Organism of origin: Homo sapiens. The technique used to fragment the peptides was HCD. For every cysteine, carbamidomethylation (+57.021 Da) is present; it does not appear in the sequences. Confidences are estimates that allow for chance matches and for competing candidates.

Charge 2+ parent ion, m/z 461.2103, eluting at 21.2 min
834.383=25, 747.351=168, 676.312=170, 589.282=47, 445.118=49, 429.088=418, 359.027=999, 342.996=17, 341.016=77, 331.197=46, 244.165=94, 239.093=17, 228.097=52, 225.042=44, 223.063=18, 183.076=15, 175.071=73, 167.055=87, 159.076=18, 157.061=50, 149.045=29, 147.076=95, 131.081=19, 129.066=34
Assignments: 244.165 -> y2 +PK, 331.197 -> y3 +S, 589.282 -> y5 +EE, 676.312 -> y6 +S, 747.351 -> y7 +A, 834.383 -> y8 +S, 175.071 -> b2 +SS, 157.061 -> b2-H2O, 228.097 -> b3-H2O, 147.076 -> a2
Possible identities:
* SSASEESPK	99%
Mods: none
Molecular formula: C36H60N10O18
Calculated monoisotopic mass: 920.4087 Da
Precursor error: -2.9 ppm
Protein: Reticulon-1 (RTN1, Q16799)
Taxon: Homo sapiens
Order taken from the database: P8-K9